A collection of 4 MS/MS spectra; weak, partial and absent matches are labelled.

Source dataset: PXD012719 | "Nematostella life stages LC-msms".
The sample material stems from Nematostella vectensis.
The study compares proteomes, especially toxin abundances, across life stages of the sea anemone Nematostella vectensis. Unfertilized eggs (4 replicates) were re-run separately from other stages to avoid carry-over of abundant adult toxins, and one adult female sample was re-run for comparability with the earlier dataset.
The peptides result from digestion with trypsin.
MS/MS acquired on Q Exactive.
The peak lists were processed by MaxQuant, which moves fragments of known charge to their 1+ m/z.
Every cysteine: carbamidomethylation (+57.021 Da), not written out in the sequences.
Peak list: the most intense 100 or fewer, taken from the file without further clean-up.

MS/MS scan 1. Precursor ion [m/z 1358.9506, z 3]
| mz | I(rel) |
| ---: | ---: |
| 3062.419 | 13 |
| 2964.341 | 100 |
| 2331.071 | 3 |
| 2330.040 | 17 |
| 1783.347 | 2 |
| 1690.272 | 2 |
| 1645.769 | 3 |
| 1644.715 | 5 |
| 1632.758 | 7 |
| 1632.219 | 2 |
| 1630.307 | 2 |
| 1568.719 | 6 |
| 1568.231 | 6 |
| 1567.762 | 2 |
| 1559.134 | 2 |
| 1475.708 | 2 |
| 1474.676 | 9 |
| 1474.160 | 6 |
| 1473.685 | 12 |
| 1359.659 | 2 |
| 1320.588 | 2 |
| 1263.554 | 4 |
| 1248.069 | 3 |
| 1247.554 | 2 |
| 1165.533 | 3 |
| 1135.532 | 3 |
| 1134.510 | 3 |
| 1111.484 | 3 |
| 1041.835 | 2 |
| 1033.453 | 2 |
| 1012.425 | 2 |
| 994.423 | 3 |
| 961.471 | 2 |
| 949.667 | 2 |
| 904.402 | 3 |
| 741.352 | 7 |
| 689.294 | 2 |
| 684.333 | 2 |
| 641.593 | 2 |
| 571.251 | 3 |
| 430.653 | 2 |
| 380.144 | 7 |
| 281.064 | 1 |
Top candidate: YTDMTSLEAVPTSSVYPTKDEDGNPLETEYGLCTYK (high)
Interpreted peaks: 571.25 (y4), 684.33 (y5), 741.35 (y6), 904.40 (y7), 1033.45 (y8), 1134.51 (y9), 1263.55 (y10), 1473.69 (y12), 2330.04 (y20), 1165.53 (y20^2), 2964.34 (y26), 1632.22 (y29^2), 380.14 (b3), 1012.43 (b9), 1111.48 (b10), 1474.16 (y26-NH3^2), 994.42 (b9-H2O), 1474.68 (y12 isotope)

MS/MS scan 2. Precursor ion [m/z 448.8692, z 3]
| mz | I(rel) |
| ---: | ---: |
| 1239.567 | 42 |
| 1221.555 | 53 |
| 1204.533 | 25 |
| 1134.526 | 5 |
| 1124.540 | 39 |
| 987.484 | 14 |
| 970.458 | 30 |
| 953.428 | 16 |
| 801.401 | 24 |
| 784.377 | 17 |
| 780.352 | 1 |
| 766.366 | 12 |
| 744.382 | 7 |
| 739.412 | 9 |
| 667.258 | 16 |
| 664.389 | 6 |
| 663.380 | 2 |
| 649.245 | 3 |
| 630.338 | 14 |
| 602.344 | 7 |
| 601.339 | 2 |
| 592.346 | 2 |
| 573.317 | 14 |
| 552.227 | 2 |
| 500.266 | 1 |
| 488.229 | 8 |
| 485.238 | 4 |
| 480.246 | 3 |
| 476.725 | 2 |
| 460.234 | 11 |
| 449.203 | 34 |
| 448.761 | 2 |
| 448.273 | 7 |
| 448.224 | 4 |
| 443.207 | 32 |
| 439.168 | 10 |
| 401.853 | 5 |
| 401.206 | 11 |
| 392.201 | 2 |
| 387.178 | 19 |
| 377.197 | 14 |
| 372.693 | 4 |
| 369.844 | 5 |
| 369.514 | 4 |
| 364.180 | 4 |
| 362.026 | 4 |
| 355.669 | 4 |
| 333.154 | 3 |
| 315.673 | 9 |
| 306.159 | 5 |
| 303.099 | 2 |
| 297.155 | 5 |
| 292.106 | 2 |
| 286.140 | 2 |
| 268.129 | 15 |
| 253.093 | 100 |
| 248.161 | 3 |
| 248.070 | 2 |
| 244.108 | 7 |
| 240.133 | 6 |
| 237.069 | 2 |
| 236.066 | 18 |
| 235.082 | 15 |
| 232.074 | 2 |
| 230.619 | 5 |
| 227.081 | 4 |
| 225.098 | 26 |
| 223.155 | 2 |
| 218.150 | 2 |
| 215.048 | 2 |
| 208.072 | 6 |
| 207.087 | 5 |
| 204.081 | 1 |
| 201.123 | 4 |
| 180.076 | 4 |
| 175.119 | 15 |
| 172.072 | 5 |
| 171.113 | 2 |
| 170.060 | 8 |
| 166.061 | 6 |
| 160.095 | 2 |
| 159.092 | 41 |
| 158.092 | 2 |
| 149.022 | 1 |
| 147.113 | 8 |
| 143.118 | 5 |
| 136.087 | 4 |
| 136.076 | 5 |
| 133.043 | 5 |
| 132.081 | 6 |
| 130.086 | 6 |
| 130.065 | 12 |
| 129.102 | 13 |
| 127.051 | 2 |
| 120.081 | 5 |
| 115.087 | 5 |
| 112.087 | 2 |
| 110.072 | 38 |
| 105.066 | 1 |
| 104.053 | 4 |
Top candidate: no confident match

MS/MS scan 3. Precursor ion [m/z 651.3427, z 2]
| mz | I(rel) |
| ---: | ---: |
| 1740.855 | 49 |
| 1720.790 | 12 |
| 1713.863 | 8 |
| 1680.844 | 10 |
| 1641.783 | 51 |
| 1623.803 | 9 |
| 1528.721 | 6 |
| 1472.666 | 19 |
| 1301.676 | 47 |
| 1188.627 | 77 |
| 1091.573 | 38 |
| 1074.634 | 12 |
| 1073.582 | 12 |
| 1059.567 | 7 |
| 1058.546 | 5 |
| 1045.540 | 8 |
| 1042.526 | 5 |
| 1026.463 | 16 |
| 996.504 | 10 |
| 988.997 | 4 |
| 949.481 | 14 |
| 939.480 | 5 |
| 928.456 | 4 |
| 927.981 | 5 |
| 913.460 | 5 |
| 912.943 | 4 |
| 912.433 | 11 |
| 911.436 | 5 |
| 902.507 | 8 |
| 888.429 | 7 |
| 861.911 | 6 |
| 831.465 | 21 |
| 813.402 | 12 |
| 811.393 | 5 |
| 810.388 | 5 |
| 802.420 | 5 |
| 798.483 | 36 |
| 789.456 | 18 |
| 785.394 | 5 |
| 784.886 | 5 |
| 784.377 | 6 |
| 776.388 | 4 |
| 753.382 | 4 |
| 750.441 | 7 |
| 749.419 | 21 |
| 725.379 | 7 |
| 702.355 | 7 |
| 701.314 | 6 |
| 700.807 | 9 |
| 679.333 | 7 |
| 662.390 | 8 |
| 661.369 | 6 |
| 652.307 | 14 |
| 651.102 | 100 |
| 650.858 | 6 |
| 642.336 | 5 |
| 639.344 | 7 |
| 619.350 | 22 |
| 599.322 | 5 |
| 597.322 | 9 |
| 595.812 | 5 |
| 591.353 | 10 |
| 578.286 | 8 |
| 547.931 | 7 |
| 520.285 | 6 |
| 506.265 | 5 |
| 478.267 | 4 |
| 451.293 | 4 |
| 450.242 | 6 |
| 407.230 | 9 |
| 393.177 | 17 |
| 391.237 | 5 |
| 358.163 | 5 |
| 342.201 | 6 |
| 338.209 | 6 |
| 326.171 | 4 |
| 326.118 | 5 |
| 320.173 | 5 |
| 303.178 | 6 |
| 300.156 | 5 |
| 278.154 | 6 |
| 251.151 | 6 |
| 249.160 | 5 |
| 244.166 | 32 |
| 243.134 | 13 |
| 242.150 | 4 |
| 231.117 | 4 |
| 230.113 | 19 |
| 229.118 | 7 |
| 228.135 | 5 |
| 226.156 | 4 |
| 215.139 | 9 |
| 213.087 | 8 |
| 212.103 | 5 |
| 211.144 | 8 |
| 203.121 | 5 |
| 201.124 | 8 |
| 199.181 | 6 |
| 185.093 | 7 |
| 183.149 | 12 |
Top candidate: unassigned

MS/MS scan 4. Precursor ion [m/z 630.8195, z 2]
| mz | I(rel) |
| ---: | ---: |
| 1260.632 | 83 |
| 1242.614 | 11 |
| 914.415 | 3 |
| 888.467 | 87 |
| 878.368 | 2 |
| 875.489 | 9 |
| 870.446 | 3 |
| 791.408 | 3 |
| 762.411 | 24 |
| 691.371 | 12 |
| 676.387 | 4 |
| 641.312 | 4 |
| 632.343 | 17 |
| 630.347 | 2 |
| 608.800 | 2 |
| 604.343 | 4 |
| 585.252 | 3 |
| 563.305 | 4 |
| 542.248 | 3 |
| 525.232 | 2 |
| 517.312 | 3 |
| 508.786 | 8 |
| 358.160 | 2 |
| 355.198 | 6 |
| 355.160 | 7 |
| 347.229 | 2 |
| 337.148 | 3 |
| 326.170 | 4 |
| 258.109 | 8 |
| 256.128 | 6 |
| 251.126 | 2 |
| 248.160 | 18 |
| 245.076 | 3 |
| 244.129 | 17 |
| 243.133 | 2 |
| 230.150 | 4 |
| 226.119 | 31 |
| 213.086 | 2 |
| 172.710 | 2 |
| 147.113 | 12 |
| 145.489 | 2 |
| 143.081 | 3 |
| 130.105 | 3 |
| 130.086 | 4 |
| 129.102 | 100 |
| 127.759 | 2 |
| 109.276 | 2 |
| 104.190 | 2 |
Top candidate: not identified